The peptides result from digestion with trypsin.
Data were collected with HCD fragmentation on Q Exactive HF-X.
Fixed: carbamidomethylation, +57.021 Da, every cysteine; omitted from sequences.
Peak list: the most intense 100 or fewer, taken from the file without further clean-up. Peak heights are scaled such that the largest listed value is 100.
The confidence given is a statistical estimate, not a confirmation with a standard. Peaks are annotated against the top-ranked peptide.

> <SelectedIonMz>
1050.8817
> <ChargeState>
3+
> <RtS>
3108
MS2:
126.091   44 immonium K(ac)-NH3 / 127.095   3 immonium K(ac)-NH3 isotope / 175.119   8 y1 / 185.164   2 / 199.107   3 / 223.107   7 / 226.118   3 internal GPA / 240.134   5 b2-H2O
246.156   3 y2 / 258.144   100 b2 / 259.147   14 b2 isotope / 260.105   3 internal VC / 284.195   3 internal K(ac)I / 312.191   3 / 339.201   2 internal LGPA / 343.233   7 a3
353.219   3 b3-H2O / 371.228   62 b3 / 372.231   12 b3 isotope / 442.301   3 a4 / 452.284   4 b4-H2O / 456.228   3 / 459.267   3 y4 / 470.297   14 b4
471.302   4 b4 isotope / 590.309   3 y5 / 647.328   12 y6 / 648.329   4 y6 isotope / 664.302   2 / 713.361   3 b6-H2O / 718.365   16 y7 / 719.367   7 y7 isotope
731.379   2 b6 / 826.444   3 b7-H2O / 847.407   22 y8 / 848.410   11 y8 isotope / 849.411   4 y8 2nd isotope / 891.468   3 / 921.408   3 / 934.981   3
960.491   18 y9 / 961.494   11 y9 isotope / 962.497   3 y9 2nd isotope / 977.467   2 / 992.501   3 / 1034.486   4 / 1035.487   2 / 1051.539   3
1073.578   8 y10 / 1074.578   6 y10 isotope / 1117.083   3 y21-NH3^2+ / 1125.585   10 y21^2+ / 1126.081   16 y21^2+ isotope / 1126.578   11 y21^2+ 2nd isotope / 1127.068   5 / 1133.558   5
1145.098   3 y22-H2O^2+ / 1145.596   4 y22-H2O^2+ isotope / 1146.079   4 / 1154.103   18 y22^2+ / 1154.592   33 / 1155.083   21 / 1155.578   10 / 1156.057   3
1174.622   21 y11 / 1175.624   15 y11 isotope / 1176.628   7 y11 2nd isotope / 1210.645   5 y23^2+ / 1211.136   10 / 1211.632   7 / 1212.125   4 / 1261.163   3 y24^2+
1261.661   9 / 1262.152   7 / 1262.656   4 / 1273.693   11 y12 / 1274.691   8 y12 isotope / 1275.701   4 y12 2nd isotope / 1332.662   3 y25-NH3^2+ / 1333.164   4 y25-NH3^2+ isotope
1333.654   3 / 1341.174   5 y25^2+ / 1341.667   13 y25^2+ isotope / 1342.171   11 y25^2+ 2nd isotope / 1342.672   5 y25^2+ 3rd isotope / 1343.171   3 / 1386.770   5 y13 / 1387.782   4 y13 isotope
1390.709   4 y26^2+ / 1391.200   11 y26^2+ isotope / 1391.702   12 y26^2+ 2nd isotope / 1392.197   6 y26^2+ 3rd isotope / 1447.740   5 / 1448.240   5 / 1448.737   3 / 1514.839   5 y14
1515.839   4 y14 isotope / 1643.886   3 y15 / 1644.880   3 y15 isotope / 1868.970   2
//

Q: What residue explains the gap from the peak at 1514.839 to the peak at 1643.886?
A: Peak-to-peak difference 129.047; matches glutamate (E), residue mass 129.043.

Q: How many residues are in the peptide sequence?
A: Number of residues: 29.

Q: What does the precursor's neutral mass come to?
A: 3149.623 Da [(m/z − 1.00728) × 3].

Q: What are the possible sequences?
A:
- SK(ac)IVCTLGPAVDSHEQLVTLIEAGMNVAR (99%)

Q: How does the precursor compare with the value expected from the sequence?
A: m/z calculated: 1050.8810. Resulting error: +0.6 ppm.

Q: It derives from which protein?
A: Pyruvate kinase (pyk2, Q9L299), residues 4 to 32.